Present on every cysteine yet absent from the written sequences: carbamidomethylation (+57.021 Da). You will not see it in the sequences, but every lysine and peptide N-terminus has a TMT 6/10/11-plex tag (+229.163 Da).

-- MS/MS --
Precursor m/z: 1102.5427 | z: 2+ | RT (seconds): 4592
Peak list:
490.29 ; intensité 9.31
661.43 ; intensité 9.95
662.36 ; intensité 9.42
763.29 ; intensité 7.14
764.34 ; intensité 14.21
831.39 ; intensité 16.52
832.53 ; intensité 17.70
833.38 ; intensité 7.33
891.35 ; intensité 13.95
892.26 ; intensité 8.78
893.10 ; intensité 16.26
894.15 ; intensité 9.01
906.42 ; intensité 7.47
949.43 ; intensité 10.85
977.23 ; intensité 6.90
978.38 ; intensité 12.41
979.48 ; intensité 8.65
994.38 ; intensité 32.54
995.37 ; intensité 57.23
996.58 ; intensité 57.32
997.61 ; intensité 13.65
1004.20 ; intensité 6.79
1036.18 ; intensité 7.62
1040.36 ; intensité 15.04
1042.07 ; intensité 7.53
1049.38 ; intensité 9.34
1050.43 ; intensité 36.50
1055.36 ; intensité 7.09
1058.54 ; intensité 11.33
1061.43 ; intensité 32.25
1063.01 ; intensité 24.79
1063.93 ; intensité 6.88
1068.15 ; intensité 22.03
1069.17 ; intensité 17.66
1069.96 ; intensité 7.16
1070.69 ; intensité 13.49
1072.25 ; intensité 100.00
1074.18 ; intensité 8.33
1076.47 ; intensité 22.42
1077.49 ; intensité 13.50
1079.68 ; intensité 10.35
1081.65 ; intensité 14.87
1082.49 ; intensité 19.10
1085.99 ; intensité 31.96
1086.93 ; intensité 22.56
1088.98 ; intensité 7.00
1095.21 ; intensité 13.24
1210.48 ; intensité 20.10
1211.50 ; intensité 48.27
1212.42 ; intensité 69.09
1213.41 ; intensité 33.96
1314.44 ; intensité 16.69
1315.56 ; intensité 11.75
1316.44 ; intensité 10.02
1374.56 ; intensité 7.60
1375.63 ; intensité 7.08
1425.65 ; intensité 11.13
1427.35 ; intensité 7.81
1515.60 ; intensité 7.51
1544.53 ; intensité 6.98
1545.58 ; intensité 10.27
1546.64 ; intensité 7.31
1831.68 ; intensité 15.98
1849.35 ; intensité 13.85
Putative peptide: GASCSAQGFDYGLGNNK
Confidence: high, 90%
Mods: only the fixed ones
Chemical formula: C88[13C]8H148N24[15N]2O31S
Monoisotopic mass: 2203.0734 Da
Source protein: E3 ubiquitin-protein ligase MYCBP2 (Mycbp2, Q7TPH6)
Precursor neutral mass: 2203.071 Da
Order not shown by the fragments: G1-A6, G8-F9, G12-L13, G14-N15, N16-K17
Matched peaks:
m/z 490.29: y(2)
m/z 661.43: y(4)
m/z 763.29: b(6)
m/z 831.39: y(6)
m/z 891.35: b(7)
m/z 892.26: b(7) isotope
m/z 994.38: y(7)
m/z 1095.21: b(9)
m/z 1210.48: b(10)
m/z 1515.60: a(13)

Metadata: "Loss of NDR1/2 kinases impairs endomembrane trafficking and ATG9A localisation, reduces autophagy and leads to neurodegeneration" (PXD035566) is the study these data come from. Biological source: Mus musculus. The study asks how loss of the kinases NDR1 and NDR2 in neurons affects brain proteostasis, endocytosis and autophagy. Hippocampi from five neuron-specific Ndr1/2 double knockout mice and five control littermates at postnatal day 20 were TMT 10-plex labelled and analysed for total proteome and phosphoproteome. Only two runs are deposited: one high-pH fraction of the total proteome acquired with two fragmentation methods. Conditions of this sample: strain: C57BL/6J background; material: hippocampus; time: postnatal day 20; extract: total proteome (phospho-enrichment flow-through), high-pH reversed-phase fraction; tmt mix: 5 control and 5 Ndr1/2 double knockout hippocampi; fraction: high-pH fraction 4. Cleaved with trypsin. The measurements used Orbitrap Eclipse as the mass spectrometer and CID for fragmentation. Fragment masses are of low resolution, good to about 0.5 m/z.